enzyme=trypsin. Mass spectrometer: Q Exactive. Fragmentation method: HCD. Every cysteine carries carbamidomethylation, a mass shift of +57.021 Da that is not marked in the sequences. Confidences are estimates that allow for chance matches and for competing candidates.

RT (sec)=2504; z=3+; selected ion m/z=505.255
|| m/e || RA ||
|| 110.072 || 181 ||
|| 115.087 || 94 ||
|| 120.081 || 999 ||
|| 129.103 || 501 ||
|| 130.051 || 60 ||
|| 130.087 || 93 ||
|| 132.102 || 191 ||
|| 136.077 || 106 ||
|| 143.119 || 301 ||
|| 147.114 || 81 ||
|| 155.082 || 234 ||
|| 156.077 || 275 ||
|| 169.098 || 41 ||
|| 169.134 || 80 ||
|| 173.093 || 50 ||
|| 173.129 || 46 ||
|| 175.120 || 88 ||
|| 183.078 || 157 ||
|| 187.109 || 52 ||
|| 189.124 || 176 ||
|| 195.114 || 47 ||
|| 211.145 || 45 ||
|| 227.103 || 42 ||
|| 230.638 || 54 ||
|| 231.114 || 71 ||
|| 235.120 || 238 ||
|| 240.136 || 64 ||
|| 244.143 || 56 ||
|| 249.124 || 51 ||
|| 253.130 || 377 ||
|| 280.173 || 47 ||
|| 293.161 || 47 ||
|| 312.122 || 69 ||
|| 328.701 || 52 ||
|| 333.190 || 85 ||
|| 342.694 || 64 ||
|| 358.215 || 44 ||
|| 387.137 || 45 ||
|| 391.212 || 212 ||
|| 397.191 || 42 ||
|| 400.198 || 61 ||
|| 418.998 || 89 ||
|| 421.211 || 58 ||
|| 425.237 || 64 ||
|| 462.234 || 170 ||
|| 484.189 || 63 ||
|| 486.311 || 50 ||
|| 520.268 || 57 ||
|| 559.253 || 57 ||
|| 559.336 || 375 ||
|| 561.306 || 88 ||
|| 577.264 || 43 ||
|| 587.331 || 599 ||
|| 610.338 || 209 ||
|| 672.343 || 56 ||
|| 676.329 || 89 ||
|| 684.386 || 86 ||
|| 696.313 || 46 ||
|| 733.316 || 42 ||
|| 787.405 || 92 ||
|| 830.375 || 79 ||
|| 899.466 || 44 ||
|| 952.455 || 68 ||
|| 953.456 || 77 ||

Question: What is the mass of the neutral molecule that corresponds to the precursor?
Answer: 1512.743 Da, obtained as 3 × (m/z − 1.00728).

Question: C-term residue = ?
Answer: It is leucine or isoleucine (L/I).

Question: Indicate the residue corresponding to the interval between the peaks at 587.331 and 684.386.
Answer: The residue matching the gap of 97.055 is proline (P), residue mass 97.053.

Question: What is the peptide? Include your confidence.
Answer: SRFPVPPPECSAGI (99%)

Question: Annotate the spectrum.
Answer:
120.081 immonium F
132.102 y1+
189.124 y2+
244.143 b2+
342.694 b6++
387.137 internal PEC
391.212 b3+
421.211 internal PPPE
484.189 internal PPEC
559.336 a5+
587.331 b5+
684.386 b6+
733.316 y7+
830.375 y8+

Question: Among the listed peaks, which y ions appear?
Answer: y1, y2, y7 and y8.

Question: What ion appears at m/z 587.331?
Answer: The m/z 587.331 peak is b5+, meaning the first 5 residues (SRFPV), charge 1+.

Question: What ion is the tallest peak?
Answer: The m/z 120.081 peak is immonium F, meaning the immonium ion of phenylalanine.